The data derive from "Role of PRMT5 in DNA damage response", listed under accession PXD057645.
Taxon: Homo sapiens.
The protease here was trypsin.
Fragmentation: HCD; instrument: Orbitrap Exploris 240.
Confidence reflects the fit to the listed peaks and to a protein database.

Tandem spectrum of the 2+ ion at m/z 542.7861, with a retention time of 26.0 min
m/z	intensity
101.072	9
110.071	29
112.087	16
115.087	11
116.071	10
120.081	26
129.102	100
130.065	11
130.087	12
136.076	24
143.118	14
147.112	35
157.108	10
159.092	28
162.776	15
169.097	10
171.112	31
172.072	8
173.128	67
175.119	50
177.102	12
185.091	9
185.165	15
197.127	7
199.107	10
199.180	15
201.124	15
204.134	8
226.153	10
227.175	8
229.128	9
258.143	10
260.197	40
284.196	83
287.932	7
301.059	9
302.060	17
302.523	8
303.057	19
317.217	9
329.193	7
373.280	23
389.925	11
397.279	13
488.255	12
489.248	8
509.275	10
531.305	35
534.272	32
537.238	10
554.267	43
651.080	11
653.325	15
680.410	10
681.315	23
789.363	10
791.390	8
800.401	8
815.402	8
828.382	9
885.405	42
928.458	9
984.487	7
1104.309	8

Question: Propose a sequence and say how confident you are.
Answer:
#1 RGAPGDVWAR [98%]

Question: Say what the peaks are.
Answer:
ion	m/z
y(1)	175.119
b(6)	554.267
y(4)	531.305
p-NH3^2+	534.272
imm(W)	159.092
imm(R-NH3)	112.087
b(7)	653.325
b(6)-NH3	537.238
y(1)-H2O	157.108
y(2)-NH3	229.128
y(9)	928.458
y(7)	800.401

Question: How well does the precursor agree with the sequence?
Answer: Theoretical m/z = 542.7860, thus error = +0.3 ppm.

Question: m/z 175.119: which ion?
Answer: m/z 175.119 is labelled y(1), which refers to the last residue (R), charge 1+.

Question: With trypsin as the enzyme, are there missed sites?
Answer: It contains 1, located after R1.